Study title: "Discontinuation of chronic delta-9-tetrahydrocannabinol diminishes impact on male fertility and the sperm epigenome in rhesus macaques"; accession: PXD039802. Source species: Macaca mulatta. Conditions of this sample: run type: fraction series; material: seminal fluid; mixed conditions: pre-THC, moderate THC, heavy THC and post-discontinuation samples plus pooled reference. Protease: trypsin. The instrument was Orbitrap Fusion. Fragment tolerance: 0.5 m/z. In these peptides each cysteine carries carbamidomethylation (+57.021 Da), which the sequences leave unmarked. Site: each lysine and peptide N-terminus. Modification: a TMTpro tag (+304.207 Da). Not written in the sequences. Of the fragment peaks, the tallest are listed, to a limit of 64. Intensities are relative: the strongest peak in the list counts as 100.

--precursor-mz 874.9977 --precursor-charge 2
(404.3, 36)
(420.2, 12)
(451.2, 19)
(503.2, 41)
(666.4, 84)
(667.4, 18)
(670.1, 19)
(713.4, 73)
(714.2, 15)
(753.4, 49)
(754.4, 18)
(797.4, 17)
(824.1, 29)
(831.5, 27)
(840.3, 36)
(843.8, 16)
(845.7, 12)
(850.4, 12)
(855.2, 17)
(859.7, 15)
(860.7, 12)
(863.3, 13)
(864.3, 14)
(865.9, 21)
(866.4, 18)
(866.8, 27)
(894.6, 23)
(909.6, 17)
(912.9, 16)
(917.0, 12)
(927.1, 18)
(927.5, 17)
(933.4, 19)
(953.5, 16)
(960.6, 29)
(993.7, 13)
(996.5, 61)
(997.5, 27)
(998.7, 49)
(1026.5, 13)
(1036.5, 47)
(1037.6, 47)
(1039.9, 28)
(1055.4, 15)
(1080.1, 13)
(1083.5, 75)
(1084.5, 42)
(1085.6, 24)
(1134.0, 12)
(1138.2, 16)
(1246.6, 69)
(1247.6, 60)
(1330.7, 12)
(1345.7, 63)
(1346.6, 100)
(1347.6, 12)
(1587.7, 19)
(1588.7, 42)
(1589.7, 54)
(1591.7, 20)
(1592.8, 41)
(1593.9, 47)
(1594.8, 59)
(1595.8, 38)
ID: VVYSPGEPLAGTVR
Confidence: near certain
Also possible: none close
Modifications: only the fixed ones | Elemental formula: C73[13C]7H130N18[15N]2O23 | Mass error: +0.9 ppm | Bond coverage: 7 of 13 | Protein: Arrestin domain-containing protein 1 (ARRDC1, H9ZFD9) | Location: 16-29 | Stretches of unproven order: G6-E7, P8-L9, A10-R14
Fragment assignments: 503.2 y5, 713.4 y7, 996.5 y10, 1083.5 y11, 1246.6 y12, 1345.7 y13, 404.3 b1, 666.4 b3, 753.4 b4, 850.4 b5, 1036.5 b7, 865.9 precursor-18(2+), 667.4 b3 M+1, 714.2 y7 M+1, 754.4 b4 M+1, 997.5 y10 M+1, 1084.5 y11 M+1, 1247.6 y12 M+1